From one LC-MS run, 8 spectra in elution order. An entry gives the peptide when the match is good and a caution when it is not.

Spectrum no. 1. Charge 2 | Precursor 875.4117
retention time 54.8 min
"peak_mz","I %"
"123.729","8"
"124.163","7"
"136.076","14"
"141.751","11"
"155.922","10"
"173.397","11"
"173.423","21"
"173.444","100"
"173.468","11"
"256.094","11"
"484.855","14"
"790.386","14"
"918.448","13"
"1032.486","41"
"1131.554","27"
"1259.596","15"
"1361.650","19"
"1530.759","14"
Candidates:
  SNSTTQVNQSWTGSPR - probable, 90%
Intensity explained: 31%
What each peak is: {"790.39": "y7", "918.45": "y8", "1032.49": "y9", "1131.55": "y10", "1259.60": "y11"}

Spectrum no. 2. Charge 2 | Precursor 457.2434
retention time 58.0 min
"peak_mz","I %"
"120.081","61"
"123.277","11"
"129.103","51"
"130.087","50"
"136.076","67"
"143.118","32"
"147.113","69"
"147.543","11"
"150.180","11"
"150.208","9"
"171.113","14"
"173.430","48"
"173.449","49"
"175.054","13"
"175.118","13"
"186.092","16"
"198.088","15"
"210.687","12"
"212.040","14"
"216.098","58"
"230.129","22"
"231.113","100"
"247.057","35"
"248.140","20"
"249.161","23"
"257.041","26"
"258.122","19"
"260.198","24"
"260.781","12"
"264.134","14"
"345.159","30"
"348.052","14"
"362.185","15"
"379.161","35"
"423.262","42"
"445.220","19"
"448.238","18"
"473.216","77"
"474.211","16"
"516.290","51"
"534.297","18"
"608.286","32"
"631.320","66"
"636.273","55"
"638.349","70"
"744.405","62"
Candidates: not identified

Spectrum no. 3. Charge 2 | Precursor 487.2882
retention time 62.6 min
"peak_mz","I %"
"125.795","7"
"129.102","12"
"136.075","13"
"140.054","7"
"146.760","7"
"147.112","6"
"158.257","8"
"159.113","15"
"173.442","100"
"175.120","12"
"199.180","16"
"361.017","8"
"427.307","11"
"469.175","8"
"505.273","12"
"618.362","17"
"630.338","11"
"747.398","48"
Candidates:
  IIELTGTAR - probable, 95%
Intensity explained: 33%
Protein match: Coiled-coil domain-containing protein 18 (Ccdc18, Q640L5)
Species: Mus musculus
What each peak is: {"175.12": "y1", "199.18": "a2", "505.27": "y5", "618.36": "y6", "747.40": "y7"}

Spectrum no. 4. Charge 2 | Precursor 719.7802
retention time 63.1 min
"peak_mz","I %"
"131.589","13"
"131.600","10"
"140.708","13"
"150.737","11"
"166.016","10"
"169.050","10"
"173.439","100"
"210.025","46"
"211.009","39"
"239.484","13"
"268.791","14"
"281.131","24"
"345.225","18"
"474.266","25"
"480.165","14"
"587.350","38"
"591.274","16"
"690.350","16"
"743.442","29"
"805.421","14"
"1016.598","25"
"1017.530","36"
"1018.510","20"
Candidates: unassigned

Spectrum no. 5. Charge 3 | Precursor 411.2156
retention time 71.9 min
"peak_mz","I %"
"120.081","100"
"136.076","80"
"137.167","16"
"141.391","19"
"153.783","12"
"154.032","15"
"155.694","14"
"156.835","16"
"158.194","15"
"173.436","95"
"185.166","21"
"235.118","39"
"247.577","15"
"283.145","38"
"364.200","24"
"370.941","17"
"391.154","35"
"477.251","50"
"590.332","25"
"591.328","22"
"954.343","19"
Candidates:
  FYPPHILC[Carbamidomethyl]GK - favoured, 80%
What each peak is: {"120.08": "F immonium", "136.08": "Y immonium", "235.12": "int(PH)", "283.15": "a2", "364.20": "y6++", "477.25": "y4", "590.33": "y5"}

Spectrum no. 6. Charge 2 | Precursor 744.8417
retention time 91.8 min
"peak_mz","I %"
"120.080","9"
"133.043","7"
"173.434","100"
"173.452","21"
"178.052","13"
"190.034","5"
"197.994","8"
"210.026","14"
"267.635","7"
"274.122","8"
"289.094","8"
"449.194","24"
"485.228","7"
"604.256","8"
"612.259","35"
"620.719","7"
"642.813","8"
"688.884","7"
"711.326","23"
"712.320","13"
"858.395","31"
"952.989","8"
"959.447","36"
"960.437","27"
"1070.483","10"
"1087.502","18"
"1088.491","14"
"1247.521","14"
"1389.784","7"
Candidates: unidentified

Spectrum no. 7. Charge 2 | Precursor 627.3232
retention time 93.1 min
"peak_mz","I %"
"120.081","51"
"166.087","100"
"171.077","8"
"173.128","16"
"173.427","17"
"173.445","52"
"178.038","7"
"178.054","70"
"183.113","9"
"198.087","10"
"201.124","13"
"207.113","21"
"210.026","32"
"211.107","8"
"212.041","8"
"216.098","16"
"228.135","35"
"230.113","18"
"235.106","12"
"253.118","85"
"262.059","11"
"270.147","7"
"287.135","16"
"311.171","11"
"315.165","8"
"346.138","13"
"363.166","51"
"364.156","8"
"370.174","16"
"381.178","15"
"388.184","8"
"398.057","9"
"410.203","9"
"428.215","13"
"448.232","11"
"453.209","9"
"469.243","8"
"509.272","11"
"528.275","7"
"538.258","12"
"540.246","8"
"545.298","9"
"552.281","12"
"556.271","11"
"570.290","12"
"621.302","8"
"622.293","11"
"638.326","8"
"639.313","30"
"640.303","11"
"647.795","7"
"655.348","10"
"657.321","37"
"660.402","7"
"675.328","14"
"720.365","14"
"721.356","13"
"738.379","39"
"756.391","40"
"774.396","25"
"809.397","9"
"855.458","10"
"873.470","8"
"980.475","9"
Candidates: unidentified

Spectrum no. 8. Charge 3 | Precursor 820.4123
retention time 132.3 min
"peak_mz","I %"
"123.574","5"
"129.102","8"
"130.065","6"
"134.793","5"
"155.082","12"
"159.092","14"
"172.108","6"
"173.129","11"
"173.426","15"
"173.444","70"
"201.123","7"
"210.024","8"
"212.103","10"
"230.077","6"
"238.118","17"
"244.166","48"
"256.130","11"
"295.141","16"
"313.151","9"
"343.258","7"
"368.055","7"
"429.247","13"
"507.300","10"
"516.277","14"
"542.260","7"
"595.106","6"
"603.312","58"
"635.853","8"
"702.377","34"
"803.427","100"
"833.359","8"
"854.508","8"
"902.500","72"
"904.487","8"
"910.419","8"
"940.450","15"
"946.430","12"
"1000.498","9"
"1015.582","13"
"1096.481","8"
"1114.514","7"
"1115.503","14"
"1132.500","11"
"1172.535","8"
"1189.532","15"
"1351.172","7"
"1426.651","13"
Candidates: no peptide assigned

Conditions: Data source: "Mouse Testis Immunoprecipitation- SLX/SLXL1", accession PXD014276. The analysed material came from Mus musculus. Immunoprecipitation of SLX/SLXL1 from mouse testis lysate followed by mass spectrometry. Testes from wild type, Slx knockout, Slxl1 knockout and double knockout males were compared to identify interacting proteins. Testis lysate IP with SLX/SLXL1 antibody on protein A Dynabeads, on-bead trypsin digestion, C18 desalting, nano LC (C18 50 cm, 180 min gradient), Orbitrap Fusion, data-dependent CID. Sample details: material: testis lysate; treatment: SLX/SLXL1 antibody immunoprecipitation. The digestion used trypsin. Fragmentation technique: HCD.